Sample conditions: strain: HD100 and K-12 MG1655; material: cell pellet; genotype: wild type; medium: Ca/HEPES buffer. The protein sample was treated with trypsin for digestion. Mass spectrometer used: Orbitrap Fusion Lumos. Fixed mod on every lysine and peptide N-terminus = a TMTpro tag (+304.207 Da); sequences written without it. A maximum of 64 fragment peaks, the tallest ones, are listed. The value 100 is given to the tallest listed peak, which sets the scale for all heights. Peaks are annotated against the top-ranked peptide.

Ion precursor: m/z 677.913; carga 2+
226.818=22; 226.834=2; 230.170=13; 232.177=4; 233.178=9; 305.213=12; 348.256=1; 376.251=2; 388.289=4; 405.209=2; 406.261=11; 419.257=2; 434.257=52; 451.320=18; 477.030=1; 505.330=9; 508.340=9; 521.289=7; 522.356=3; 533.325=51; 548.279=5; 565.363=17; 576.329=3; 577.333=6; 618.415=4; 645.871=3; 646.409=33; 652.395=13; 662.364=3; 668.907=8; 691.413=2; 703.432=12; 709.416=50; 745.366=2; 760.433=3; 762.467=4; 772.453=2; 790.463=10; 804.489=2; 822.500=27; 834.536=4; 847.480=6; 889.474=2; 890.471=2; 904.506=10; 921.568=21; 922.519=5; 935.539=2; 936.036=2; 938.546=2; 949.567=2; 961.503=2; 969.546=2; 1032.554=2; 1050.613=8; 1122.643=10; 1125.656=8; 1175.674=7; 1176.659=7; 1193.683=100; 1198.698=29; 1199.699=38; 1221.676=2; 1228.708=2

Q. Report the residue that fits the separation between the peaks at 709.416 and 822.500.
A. Gap: 113.084 | Match: leucine or isoleucine (L/I) | Residue mass: 113.084

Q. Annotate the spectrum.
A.
ion	m/z
y1	451.320
y2	508.340
y3	565.363
y4	652.395
y5	709.416
y6	822.500
y7	921.568
b1	434.257
b2	533.325
b3	646.409
b4	703.432
b5	790.463
b6	847.480
b7	904.506
y6-H2O	804.489
b5-H2O	772.453
a1	406.261
a2	505.330
a3	618.415
a5	762.467
precursor-H2O 2+	668.907
cleaved tag	305.213

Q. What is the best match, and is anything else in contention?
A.
* EVIGSGGK: 99%

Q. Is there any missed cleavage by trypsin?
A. None present.

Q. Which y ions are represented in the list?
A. y1, y2, y3, y4, y5, y6 and y7.